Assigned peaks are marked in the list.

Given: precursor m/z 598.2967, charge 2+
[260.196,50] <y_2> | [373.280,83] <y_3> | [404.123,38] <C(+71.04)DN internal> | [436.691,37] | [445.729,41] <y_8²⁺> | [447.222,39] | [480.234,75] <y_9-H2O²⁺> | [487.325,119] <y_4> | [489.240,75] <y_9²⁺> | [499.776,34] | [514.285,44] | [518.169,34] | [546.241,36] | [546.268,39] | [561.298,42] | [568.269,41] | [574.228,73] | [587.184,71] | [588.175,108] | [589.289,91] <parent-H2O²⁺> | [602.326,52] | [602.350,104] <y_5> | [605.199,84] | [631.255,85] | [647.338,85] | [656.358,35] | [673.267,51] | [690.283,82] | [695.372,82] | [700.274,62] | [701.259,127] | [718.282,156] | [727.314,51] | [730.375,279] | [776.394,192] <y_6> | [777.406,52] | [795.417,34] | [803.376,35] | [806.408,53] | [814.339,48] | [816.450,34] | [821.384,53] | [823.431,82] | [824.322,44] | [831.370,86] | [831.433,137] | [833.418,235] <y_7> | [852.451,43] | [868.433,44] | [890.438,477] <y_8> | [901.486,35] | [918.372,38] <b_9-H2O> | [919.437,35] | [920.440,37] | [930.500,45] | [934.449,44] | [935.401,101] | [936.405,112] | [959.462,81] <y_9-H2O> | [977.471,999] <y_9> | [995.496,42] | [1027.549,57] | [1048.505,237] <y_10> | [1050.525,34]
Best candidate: FASGGC(+71.04)DNLIK, 99%
Mods: propionamide on C6; Formula: C51H82N14O17S; Theoretical neutral mass: 1194.5703 Da; Precursor error: +7.1 ppm; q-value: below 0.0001; Source protein: Protein SEC13 homolog (SEC13, P55735); Protein's organism: Homo sapiens; Measured neutral mass: 1194.579 Da; Order not shown by the fragments: I10-K11

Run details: Organism: Homo sapiens. The sample was digested using trypsin. Acquisition instrument: timsTOF Pro.